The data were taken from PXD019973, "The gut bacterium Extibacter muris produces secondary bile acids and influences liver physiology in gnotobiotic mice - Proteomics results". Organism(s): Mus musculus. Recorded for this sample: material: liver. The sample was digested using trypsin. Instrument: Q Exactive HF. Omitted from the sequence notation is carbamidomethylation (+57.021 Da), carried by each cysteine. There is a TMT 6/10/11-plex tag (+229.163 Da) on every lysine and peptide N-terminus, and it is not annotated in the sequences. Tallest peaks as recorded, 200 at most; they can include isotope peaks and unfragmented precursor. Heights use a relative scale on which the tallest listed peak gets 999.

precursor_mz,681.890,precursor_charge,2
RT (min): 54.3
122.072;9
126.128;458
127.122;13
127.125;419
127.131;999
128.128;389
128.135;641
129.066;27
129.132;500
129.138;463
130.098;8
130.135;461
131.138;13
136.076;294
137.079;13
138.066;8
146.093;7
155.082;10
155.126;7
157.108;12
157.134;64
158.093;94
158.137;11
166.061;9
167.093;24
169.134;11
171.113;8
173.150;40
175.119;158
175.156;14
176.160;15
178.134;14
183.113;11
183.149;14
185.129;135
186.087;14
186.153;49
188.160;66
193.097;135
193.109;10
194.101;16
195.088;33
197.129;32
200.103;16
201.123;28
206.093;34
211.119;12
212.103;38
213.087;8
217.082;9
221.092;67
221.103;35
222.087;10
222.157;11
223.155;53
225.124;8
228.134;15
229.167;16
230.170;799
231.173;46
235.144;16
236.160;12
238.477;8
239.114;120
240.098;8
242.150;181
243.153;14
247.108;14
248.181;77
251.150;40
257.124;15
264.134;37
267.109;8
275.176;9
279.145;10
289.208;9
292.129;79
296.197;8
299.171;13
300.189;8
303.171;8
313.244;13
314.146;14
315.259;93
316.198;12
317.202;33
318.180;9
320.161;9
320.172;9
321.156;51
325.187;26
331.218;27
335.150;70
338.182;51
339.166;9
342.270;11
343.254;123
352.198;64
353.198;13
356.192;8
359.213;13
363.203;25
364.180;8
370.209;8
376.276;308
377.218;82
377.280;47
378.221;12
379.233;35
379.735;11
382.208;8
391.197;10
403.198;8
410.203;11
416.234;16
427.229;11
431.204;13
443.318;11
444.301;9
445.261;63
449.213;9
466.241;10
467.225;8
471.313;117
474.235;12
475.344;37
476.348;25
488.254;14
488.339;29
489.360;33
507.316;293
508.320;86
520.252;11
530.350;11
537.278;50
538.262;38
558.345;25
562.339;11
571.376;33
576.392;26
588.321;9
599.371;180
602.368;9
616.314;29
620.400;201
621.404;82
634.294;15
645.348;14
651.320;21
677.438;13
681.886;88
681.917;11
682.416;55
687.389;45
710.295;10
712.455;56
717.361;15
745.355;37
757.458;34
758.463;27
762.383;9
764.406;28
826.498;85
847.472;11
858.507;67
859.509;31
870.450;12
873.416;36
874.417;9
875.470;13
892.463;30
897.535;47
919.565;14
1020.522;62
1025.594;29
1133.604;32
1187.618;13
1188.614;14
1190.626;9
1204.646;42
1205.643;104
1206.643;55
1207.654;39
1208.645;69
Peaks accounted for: 175.119 is y1 +R, 338.182 is y2 +Y, 466.241 is y3 +Q, 537.278 is y4 +A, 651.320 is y5 +N, 764.406 is y6 +L, 892.463 is y7 +Q, 1020.522 is y8 +Q, 343.254 is b1 +L, 471.313 is b2 +Q, 599.371 is b3 +Q, 712.455 is b4 +L, 826.498 is b5 +N, 897.535 is b6 +A, 1025.594 is b7 +Q, 157.108 is y1-H2O, 158.093 is y1-NH3, 320.172 is y2-H2O, 321.156 is y2-NH3, 449.213 is y3-NH3, 520.252 is y4-NH3, 634.294 is y5-NH3, 315.259 is a1, 443.318 is a2, 571.376 is a3, 681.886 is p^2, 299.171 is internal-LNA, 314.146 is internal-NAQ, 356.192 is internal-QLN, 370.209 is internal-QQL, 427.229 is internal-QLNA, 136.076 is imm(Y), 230.170 is tag ion, 126.128 is tag reporter, 127.122 is tag reporter, 127.125 is tag reporter, 127.131 is tag reporter, 128.128 is tag reporter, 128.135 is tag reporter, 129.132 is tag reporter, 129.138 is tag reporter, 130.135 is tag reporter, 131.138 is tag reporter, 137.079 is imm(Y)+i, 231.173 is tag ion+i
Assignment: LQQLNAQYR (very strong)
PTMs: only the fixed ones
Share of listed intensity explained: 60%
Species: Mus musculus
Order taken from the database: none
Apparently also in the isolation window: SQLETSLK (2+, m/z 682.42): 376.276 is y1, 445.261 is b2, 489.360 is y2, 558.345 is b3, 576.392 is y3, 677.438 is y4, 687.389 is b4, 875.470 is b6, 919.565 is y6